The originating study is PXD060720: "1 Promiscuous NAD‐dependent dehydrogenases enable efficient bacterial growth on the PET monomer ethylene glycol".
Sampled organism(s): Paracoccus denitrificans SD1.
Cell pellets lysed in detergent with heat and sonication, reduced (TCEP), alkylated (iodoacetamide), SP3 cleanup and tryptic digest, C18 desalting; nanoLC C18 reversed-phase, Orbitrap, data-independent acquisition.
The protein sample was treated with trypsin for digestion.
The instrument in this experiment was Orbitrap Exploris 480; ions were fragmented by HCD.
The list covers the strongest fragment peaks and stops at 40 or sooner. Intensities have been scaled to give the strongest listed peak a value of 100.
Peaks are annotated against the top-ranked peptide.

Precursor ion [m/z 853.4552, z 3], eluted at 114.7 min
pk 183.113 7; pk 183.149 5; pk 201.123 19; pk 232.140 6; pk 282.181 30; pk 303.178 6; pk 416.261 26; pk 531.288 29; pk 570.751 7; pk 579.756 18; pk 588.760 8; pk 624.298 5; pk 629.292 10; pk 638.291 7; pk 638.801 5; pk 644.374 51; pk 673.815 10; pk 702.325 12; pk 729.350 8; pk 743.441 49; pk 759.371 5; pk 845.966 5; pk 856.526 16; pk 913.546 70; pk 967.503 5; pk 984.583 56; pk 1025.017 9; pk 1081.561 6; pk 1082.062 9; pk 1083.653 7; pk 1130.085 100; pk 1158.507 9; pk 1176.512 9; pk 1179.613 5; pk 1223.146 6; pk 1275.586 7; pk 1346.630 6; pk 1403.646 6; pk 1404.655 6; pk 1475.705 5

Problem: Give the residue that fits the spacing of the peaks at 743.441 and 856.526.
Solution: A gap of 113.085 fits leucine or isoleucine (L/I), residue mass 113.084.

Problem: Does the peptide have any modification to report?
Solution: None.

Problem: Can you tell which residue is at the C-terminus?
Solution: Arginine, i.e. R.

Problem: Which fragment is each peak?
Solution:
183.11 b2-H2O
201.12 b2
232.14 y2
282.18 b3-H2O
303.18 y3
416.26 y4
531.29 y5
644.37 y6
729.35 b13-H2O²⁺
743.44 y7
856.53 y8
913.55 y9
967.50 y18²⁺
984.58 y10
1025.02 y19²⁺
1081.56 y20²⁺
1082.06 y20²⁺ 13C
1083.65 y11
1130.09 y21²⁺
1179.61 y22²⁺
1223.15 y23²⁺
1475.71 b13

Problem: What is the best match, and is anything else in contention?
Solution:
1. LSVPLDEDRDFSTVAGLVLDLAGR, 0.99

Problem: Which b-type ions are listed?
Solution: b2 and b13.

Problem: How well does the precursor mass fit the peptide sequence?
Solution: The theoretical value, m/z 853.4535, yields a relative error of +1.9 ppm.